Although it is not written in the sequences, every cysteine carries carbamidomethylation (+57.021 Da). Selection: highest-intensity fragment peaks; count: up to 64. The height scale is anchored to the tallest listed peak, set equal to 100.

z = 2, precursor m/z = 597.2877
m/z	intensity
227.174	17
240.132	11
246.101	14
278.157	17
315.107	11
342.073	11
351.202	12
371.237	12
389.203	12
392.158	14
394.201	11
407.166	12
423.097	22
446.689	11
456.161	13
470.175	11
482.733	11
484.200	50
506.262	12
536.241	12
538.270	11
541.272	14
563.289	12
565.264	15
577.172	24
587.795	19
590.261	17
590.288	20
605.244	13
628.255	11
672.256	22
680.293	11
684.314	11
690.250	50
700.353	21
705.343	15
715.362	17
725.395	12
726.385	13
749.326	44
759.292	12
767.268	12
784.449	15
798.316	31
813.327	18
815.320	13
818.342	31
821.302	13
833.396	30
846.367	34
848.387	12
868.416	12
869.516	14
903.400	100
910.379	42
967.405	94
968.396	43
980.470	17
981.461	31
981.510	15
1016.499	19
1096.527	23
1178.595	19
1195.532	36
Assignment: LLGPCM[+15.9949]DIMK (0.98)
Bond coverage: 6 of 9
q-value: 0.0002
From protein: cAMP-dependent protein kinase type II-alpha regulatory subunit (Prkar2a, P12367)
Location: 367-376
Taxon: Mus musculus
Measured neutral mass: 1192.561 Da
Assignments: b2+ 227.174, y2+ 278.157, y6++ 407.166, internal-CM[+15.9949]D 423.097, y7-H2O++ 446.689, y8++ 484.200, y4+ 506.262, b5+ 541.272, y6-CH4SO+ 749.326, y6+ 813.327, y8-CH4SO+ 903.400, y7+ 910.379, y8+ 967.405

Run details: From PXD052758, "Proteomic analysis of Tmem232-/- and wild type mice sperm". The sample was sourced from Mus musculus. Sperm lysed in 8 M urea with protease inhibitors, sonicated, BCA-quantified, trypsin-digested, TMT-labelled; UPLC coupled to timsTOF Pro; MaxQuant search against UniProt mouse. Conditions of this sample: material: sperm from caudal epididymis; time: 8 weeks old; multiplexed genotypes: Tmem232 knockout and wild type. Peptides were generated by digestion with trypsin. Instrument for these spectra: timsTOF Pro. The software merged each recognised isotope cluster into one peak at charge 1.